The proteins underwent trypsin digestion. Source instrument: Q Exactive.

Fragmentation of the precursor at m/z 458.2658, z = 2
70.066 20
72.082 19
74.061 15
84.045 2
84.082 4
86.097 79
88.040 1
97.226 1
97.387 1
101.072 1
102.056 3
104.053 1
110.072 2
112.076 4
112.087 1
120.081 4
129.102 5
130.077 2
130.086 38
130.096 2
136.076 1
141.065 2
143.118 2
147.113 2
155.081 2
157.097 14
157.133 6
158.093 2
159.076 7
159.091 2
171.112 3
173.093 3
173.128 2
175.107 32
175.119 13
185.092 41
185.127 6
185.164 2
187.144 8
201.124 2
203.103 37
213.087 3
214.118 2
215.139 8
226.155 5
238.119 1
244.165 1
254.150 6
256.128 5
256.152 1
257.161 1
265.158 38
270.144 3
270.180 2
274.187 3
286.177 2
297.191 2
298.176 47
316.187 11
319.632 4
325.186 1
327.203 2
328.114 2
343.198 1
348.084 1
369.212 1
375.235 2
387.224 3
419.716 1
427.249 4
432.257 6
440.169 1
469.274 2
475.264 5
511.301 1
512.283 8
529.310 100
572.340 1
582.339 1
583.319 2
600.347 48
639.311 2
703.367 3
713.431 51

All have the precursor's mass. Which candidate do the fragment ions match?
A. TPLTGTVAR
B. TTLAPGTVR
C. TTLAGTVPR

Chosen: B (TTLAPGTVR). Looking at matched b and y ions, we get 1 for A, 11 for B and 8 for C.

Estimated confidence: very strong, 99%
Matched peaks: 70.066 -> imm P, 72.082 -> imm V, 74.061 -> a(1), 86.097 -> imm L/I, 112.087 -> imm R-17, 141.065 -> internal-GT-18, 155.081 -> internal-PG, 157.133 -> internal-LA-28, 158.093 -> y(1)-17, 159.076 -> internal-GT, 173.128 -> internal-TV-28, 175.107 -> a(2), 175.119 -> y(1), 185.092 -> b(2)-18, 185.127 -> internal-LA, 187.144 -> internal-TL-28, 201.124 -> internal-TV, 203.103 -> b(2), 215.139 -> internal-TL, 238.119 -> internal-PGT-18, 256.128 -> internal-PGT, 256.152 -> y(5)-18^2, 257.161 -> y(2)-17, 265.158 -> y(5)^2, 274.187 -> y(2), 286.177 -> internal-TLA, 298.176 -> b(3)-18, 316.187 -> b(3), 369.212 -> b(4)-18, 375.235 -> y(3), 387.224 -> b(4), 432.257 -> y(4), 511.301 -> y(5)-18, 512.283 -> y(5)-17, 529.310 -> y(5), 582.339 -> y(6)-18, 583.319 -> y(6)-17, 600.347 -> y(6), 713.431 -> y(7)